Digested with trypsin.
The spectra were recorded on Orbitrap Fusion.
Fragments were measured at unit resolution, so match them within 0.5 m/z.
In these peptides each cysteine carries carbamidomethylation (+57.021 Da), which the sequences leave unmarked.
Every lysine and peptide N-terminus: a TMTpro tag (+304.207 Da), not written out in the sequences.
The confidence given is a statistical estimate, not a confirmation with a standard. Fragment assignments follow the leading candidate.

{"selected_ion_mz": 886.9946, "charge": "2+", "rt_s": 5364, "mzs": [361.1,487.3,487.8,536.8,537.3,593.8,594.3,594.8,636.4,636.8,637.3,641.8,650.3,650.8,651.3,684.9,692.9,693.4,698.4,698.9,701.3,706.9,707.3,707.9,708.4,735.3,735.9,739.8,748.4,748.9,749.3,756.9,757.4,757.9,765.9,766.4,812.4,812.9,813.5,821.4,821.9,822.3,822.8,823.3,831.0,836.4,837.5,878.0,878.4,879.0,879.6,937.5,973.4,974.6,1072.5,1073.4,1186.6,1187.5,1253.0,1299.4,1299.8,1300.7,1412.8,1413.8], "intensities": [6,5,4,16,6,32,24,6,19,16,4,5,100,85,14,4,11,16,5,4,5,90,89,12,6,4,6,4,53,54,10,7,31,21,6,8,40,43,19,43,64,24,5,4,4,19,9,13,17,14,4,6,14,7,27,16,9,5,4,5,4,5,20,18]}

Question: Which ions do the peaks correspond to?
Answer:
361.1	y3
536.8	b7^2+
593.8	b8^2+
650.3	b9^2+
693.4	a4
701.3	y6
706.9	b10^2+
757.4	b11^2+
821.4	b12^2+
836.4	b5
837.5	b5 isotope
878.0	precursor-18^2+
879.0	precursor-17^2+
937.5	y8
973.4	b6
974.6	b6 isotope
1072.5	b7
1073.4	b7 isotope
1186.6	b8
1187.5	b8 isotope
1299.8	b9
1412.8	b10
1413.8	b10 isotope

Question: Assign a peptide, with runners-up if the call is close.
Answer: ESVTDHVNLITQL (prob. 99%)

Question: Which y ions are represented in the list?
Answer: y3, y6 and y8.

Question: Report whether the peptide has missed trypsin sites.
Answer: None were missed.